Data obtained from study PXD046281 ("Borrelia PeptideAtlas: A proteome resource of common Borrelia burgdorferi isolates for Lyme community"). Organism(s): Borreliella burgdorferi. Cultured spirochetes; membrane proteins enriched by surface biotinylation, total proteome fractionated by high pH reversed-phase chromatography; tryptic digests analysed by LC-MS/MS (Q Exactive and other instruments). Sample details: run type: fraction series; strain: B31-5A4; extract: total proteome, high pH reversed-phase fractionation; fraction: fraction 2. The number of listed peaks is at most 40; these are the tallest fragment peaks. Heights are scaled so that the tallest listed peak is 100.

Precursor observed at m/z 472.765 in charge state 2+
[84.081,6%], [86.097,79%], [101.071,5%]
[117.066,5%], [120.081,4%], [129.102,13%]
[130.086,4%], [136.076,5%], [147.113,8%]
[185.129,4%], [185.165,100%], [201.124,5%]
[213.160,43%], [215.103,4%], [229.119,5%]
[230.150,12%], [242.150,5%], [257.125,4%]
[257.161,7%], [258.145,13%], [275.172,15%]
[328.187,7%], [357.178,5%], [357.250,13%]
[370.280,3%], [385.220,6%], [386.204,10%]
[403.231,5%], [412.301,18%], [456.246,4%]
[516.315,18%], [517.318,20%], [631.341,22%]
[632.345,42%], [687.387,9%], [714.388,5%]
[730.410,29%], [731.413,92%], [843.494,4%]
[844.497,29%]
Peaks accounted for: 403.231 y4; 516.315 y5; 631.341 y6; 257.161 b2; 201.124 y2-NH3; 385.220 y4-H2O; 386.204 y4-NH3; 84.081 immonium K-NH3; 86.097 immonium L/I; 101.071 immonium Q
Interpretation: KQGN(deam)IGQKA
ID confidence: 0.40
Not ruled out: KQ(deam)GNIGQKA (confidence 0.30); KQGNIGQKA selected as M+1 (confidence 0.20)
Measured neutral mass: 943.515 Da